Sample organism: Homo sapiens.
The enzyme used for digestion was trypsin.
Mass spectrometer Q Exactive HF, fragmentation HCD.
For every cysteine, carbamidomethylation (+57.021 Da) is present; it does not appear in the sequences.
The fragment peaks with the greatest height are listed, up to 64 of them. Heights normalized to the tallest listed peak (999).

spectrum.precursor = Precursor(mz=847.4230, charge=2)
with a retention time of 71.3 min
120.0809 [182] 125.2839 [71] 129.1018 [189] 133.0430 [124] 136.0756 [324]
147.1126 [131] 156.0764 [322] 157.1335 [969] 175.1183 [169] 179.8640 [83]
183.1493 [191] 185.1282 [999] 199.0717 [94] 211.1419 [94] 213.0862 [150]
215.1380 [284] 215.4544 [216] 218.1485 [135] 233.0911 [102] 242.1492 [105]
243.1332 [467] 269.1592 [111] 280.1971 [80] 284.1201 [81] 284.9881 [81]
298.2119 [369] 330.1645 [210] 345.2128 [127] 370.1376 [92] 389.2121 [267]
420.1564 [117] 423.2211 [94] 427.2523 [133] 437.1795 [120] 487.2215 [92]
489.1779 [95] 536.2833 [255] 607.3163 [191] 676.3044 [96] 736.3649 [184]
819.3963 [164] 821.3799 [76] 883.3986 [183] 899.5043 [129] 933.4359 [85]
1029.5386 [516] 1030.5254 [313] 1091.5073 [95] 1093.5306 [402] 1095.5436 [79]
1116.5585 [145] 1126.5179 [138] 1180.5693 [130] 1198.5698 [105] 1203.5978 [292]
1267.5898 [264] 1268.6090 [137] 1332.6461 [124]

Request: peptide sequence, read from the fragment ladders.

Converting the precursor at m/z 847.4230 (2+) to neutral mass gives 1692.831 Da.

The y ions, taken from the C-terminus, build up from water plus a proton (19.018):
y1 147.1126: +128.0948 = K
y2 218.1485: +71.0359 = A
y4 389.2121: +171.0636 = a gap consistent with G + N
y5 536.2833: +147.0712 = F
y6 607.3163: +71.0330 = A
y7 736.3649: +129.0486 = E
y8 883.3986: +147.0337 = M(+15.99)
y10 1093.5306: +210.1320 = a gap consistent with L/I + P
y11 1180.5693: +87.0387 = S
y12 1267.5898: +87.0205 = S
Taking the last y ion from MH+ leaves 426.25 = unidentified residues

Stepping through the b ions from the N-terminus, beginning from a proton (1.007):
b2 185.1282: +184.1209 = a gap consistent with A + L/I
b3 298.2119: +113.0837 = L/I
b4 427.2523: +129.0404 = E

Putting the steps together: [184.1209 Da]LESS[210.1320 Da]M(ox)EAF[171.0636 Da]AK. This is not a full sequence. L stands for leucine or isoleucine, which have the same mass.

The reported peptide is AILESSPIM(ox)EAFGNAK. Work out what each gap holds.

184.1209 Da is AI, whose residues add up to 184.121.
210.1320 Da is PI, whose residues add up to 210.137.
171.0636 Da is GN, whose residues add up to 171.064.
The peptide's calculated mass is 1692.839 Da.

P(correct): 99%
Assignments:
y1 +K 147.11
y2 +A 218.15
y4 +GN 389.21
y5 +F 536.28
y6 +A 607.32
y7 +E 736.36
y8 +M(ox) 883.40
y10 +PI 1093.53
y11 +S 1180.57
y12 +S 1267.59
b2 +AI 185.13
b3 +L 298.21
b4 +E 427.25
y1-H2O 129.10
y8-CH4SO 819.40
y10-CH4SO 1029.54
y12-CH4SO 1203.60
y13-CH4SO 1332.65
b3-H2O 280.20
a2 157.13
int(PI-CO) 183.15
int(PI) 211.14
int(LE-CO) 215.14
int(LE) 243.13
int(LES) 330.16
int(PIM(ox)E) 487.22
immonium F 120.08